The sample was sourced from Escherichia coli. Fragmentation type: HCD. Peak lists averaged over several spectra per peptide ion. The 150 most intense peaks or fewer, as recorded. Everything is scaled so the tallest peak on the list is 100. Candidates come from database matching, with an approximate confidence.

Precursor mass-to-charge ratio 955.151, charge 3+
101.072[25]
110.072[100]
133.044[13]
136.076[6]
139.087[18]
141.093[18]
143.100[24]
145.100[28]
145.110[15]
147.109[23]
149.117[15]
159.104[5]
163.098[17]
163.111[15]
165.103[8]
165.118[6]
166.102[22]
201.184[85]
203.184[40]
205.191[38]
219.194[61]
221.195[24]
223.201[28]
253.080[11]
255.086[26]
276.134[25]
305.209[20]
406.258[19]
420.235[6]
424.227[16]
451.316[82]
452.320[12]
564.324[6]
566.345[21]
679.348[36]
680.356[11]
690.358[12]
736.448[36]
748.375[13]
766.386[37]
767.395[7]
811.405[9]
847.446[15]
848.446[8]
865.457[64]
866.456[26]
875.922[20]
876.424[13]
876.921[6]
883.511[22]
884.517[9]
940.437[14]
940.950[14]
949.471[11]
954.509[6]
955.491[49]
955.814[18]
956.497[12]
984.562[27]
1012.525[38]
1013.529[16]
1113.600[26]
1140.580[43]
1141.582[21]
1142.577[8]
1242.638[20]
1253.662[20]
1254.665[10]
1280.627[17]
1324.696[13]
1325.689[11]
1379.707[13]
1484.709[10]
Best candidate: (itraq8)-TSADSVFQIAC(cam)HEETFGLDK(itraq8), probability 99%
Elemental formula: C111[13C]14H195N31[15N]2O41S; Calculated monoisotopic mass: 2862.4319 Da; Intensity explained: 60%; Cleavages seen: 17 of 19; Protein match: Phosphopentomutase (deoB, P0A6K6); Residues: 170-189; Taxon: Escherichia coli
Explained peaks:
imm. Q 101.072
imm. H 110.072
imm. C(cam) 133.044
FQ internal 276.134
whole tag 305.209
b1 406.258
y1 451.316
y1 iso1 452.320
b3 564.324
y2 566.345
b4 679.348
b4 iso1 680.356
y9^2+ 690.358
y4 736.448
b5-H2O 748.375
b5 766.386
b5 iso1 767.395
b12^2+ 811.405
b6-H2O 847.446
b6-H2O iso1 848.446
b6 865.457
b6 iso1 866.456
b13^2+ 875.922
b13^2+ iso1 876.424
b13^2+ iso2 876.921
y5 883.511
y5 iso1 884.517
b14^2+ 940.437
b14^2+ iso1 940.950
p-NH3^3+ 949.471
y6 984.562
b7 1012.525
b7 iso1 1013.529
y7 1113.600
b8 1140.580
b8 iso1 1141.582
b8 iso2 1142.577
y8 1242.638
b9 1253.662
b9 iso1 1254.665
b10 1324.696
b10 iso1 1325.689
y9 1379.707
b11 1484.709